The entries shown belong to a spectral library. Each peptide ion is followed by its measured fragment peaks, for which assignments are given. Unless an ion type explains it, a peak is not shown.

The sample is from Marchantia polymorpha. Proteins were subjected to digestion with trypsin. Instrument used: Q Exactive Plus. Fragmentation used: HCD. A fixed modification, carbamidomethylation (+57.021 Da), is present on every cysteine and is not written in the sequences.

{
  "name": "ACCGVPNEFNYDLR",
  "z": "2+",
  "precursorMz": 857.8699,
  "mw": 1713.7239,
  "ms2": [[120.0829, 2, "imm. F"], [136.0779, 1, "imm. Y"], [175.1224, 4, "y1"], [204.0828, 2, "a2"], [232.0791, 8, "b2"], [288.2078, 13, "y2"], [317.1267, 12, "CGV internal"], [392.1034, 4, "b3"], [403.2353, 1, "y3"], [449.1334, 10, "b4"], [477.1580, 4, "CCGV internal"], [520.1991, 15, "a5"], [548.1933, 8, "b5"], [566.2924, 1, "y4"], [584.2717, 4, "y9²⁺"], [680.3423, 2, "y5"], [827.4067, 4, "y6"], [956.4479, 3, "y7"], [1070.4891, 2, "y8"], [1150.5148, 3, "y9-NH3"], [1167.5396, 100, "y9"], [1266.6024, 2, "y10"], [1323.6273, 6, "y11"], [1483.6644, 5, "y12"]]
}
Probability correct: 0.99